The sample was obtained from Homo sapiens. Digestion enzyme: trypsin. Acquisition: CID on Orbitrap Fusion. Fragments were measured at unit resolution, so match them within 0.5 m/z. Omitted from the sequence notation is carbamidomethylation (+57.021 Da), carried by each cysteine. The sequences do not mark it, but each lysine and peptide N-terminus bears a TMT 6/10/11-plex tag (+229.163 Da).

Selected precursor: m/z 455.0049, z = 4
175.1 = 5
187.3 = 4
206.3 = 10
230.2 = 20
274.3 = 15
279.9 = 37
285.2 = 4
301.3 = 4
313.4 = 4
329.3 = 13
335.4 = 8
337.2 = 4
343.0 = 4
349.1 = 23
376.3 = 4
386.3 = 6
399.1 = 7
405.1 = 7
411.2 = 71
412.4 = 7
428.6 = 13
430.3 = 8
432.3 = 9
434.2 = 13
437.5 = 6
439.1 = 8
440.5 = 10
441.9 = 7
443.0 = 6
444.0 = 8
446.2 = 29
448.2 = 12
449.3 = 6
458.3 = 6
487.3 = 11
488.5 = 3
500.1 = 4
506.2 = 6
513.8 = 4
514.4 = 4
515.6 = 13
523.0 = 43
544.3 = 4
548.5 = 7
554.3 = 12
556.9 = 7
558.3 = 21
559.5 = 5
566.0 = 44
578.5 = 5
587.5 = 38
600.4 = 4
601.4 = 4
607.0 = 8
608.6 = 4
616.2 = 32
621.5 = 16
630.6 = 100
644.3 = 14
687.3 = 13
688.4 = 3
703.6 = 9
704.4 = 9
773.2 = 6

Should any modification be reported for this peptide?
No, none.

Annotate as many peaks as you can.
y1: 175.1
y2: 274.3
y3: 411.2
y3(2+): 206.3
y4: 558.3
y4(2+): 279.9
y5: 687.3
y6(2+): 523.0
y6(3+): 349.1
y7(2+): 587.5
y8(2+): 616.2
b1: 329.3
b2: 458.3
b4: 644.3
b6(2+): 566.0
b7(2+): 630.6
b9(3+): 515.6
b7-18(2+): 621.5
a1: 301.3
a2: 430.3
y3 isotope: 412.4
y4 isotope: 559.5
y5 isotope: 688.4

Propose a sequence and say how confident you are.
VEEGEKEFHVR (prob. 99%)

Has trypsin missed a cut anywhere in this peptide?
Number missed: 1, directly after K6.

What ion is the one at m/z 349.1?
m/z 349.1 = y6(3+); the last 6 residues (KEFHVR), charge 3+.

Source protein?
Platelet-activating factor acetylhydrolase 2, cytoplasmic (PAFAH2, Q99487), residues 171 to 181.

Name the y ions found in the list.
y1, y2, y3, y4, y5, y6, y7 and y8.